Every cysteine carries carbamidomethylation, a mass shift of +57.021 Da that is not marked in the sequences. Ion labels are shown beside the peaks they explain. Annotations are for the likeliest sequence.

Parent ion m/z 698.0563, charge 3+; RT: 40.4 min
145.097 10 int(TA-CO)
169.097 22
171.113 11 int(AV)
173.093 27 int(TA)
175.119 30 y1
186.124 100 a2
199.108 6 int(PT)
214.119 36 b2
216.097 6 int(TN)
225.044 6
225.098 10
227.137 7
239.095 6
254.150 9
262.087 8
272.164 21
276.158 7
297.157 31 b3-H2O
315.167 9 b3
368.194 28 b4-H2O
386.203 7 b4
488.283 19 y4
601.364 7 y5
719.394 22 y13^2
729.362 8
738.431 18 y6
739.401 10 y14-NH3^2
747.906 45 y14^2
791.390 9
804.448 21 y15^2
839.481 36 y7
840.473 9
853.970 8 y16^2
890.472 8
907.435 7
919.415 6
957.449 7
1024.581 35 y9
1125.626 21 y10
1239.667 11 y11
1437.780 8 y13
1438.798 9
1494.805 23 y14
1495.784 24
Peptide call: NVTAVLGPTNTGKTHLAIER - 99%
Mods: none; Molecular formula: C90H154N28O29; Precursor error: +1.6 ppm; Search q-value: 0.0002; Stretches of unproven order: N1-V2, P8-T9, G12-K13, A17-E19

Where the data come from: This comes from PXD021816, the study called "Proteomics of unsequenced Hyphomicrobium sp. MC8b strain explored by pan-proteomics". Sample: Hyphomicrobium sp. MC8b. The enzyme used for digestion was trypsin. The peptides were measured on Q Exactive HF.